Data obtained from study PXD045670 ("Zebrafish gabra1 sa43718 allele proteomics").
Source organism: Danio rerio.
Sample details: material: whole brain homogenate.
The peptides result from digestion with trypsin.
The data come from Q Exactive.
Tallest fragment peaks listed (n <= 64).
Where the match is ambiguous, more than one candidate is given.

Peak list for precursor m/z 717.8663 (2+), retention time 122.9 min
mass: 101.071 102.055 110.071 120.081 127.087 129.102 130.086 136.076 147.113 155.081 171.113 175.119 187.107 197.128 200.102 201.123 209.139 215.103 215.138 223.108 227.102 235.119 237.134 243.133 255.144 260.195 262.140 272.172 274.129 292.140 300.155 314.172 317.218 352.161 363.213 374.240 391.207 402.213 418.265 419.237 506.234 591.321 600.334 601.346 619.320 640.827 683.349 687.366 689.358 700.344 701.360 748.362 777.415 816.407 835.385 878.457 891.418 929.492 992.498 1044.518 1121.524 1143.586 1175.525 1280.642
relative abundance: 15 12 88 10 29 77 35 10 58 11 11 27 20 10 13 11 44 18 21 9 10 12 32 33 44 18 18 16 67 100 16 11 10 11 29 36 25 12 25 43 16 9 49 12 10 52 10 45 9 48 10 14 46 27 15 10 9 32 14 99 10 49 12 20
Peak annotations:
147.113	y1+
260.195	y2+
317.218	y3+
374.240	y4+
600.334	y6+
687.366	y7+
816.407	y8+
929.492	y9+
1044.518	y10+
1143.586	y11+
1280.642	y12+
640.827	y12++
689.358	y13++
155.081	b2+
292.140	b3+
391.207	b4+
506.234	b5+
619.320	b6+
748.362	b7+
835.385	b8+
1175.525	b12+
129.102	y1-H2O+
130.086	y1-NH3+
274.129	b3-H2O+
127.087	a2+
363.213	a4+
591.321	a6+
171.113	internal GL
187.107	internal VD-CO
209.139	internal HV-CO
215.103	internal VD
215.138	internal LE-CO
227.102	internal PE
235.119	internal PH
237.134	internal HV
243.133	internal LE
352.161	internal HVD
102.055	immonium E
110.071	immonium H
Possible identities:
1. GPHVDLESPEGGLK [secure]
Calculated monoisotopic mass: 1433.7151 Da; Precursor mass error: +2.1 ppm; Intensity explained: 73%; Bond coverage: 12 of 13; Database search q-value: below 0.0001; Neutral mass: 1433.718 Da